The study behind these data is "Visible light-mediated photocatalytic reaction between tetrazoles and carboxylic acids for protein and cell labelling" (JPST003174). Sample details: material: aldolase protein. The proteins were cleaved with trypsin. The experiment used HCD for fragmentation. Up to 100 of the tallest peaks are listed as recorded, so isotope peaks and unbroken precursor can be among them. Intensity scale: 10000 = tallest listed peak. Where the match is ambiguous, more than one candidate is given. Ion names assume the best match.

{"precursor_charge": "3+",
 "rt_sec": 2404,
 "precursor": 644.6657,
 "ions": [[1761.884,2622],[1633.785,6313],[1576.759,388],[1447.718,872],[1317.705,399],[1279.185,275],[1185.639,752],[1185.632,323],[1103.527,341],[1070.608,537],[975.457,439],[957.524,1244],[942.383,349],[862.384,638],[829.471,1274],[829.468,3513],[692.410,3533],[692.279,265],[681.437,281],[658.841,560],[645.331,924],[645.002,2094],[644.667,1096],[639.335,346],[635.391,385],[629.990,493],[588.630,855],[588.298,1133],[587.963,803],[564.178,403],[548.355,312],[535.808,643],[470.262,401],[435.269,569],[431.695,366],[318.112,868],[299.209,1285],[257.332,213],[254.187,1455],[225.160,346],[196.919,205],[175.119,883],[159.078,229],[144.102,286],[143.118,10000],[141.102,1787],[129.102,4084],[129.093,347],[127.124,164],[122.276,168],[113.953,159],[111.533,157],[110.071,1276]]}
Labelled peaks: 175.119: y1 | 435.269: y3 | 548.355: y4 | 635.391: y5 | 692.410: y6 | 829.468: y7 | 957.524: y8 | 1070.608: y9 | 535.808: y9^2 | 1185.639: y10 | 658.841: y11^2 | 1447.718: y12 | 1576.759: y13 | 1633.785: y14 | 299.209: b2 | 862.384: b7 | 431.695: b7^2 | 975.457: b8 | 1103.527: b9 | 470.262: y8-H2O^2 | 141.102: b2-H2O^2 | 644.667: precursor^3 | 318.112: int. GEM | 110.071: imm. H | 645.002: precursor^3 iso1 | 645.331: precursor^3 iso2
Sequence: LK[Carbamidomethyl]GEMMDLQHGSLFLR
How sure: 0.65
Not ruled out: [Carbamidomethyl]-LKGEMMDLQHGSLFLR 0.20; other 0.15
Same sequence; the site is what is uncertain.
Observed mass: 1930.975 Da